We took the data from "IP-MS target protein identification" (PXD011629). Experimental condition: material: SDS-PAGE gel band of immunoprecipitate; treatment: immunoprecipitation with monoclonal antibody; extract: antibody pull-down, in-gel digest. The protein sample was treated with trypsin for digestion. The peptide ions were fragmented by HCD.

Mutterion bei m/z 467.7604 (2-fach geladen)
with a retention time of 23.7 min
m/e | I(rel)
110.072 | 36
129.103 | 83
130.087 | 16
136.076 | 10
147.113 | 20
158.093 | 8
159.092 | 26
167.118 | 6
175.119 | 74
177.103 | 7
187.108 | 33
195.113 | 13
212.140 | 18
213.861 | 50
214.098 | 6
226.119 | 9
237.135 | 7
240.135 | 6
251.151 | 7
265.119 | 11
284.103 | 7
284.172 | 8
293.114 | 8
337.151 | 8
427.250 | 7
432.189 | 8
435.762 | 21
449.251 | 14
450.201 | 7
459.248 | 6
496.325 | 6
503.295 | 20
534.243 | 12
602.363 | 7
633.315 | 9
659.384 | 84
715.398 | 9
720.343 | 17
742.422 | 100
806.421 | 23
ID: KM(ox)GVNLTR
Assignment confidence: 99%
Runners-up: none
PTMs: oxidation on M2 | Molecular formula: C38H71N13O12S | Matched intensity: 44% | Cleavages seen: 5 of 7 | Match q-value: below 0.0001
Labelled peaks: 158.093 = y1-NH3, 175.119 = y1, 212.140 = b2-CH4SO, 435.762 = prec-CH4SO²⁺, 459.248 = prec-NH3²⁺, 503.295 = y4, 602.363 = y5, 659.384 = y6, 742.422 = y7-CH4SO, 806.421 = y7